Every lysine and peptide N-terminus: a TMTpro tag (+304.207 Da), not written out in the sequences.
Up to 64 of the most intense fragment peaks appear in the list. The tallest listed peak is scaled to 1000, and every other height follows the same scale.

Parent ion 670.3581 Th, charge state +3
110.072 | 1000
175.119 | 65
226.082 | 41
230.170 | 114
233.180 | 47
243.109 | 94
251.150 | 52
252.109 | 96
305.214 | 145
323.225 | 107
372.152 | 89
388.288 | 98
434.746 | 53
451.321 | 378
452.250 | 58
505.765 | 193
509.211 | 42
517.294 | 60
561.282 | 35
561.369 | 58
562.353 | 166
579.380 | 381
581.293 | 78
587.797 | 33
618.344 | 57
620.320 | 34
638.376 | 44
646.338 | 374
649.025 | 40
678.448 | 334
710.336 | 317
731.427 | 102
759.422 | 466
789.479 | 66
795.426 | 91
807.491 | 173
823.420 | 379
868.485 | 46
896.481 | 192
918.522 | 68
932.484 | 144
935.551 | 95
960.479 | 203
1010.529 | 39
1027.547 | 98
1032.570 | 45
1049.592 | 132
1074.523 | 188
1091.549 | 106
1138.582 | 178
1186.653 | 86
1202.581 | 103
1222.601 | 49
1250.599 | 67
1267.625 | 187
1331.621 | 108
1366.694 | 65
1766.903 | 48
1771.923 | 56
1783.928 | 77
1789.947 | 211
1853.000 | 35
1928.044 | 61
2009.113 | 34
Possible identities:
#1 M(+15.99)EELHNQEVQK (0.99)
Calculated monoisotopic mass: 2008.0545 Da
Bonds covered: 10 of 10
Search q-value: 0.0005
Source protein: Non-POU domain-containing octamer-binding protein (NONO, Q15233)
Protein's organism: Homo sapiens
Precursor neutral mass: 2008.052 Da
Ions assigned: imm. H at 110.072, internal NQ at 243.109, internal LH at 251.150, internal HN at 252.109, intact tag at 305.214, internal NQE at 372.152, y1 at 451.321, b1 at 452.250, internal HNQE at 509.211, b2-CH4SO at 517.294, y2-H2O at 561.369, y2-NH3 at 562.353, y2 at 579.380, b2 at 581.293, b3-CH4SO at 646.338, precursor-CH4SO+++ at 649.025, y3 at 678.448, b3 at 710.336, b4-CH4SO at 759.422, y4-H2O at 789.479, a4 at 795.426, y4 at 807.491, b4 at 823.420, b5-CH4SO at 896.481, y5-NH3 at 918.522, a5 at 932.484, y5 at 935.551, b5 at 960.479, b6-CH4SO at 1010.529, y6-NH3 at 1032.570, y6 at 1049.592, b6 at 1074.523, b7-CH4SO at 1138.582, y7 at 1186.653, b7 at 1202.581, b8-CH4SO at 1267.625, b8 at 1331.621, b9-CH4SO at 1366.694

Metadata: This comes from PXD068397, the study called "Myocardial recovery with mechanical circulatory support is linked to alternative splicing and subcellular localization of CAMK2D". Organism: Homo sapiens. Digest: trypsin. These spectra were measured on Q Exactive HF-X. Note that fragments of known charge are reported as if singly charged.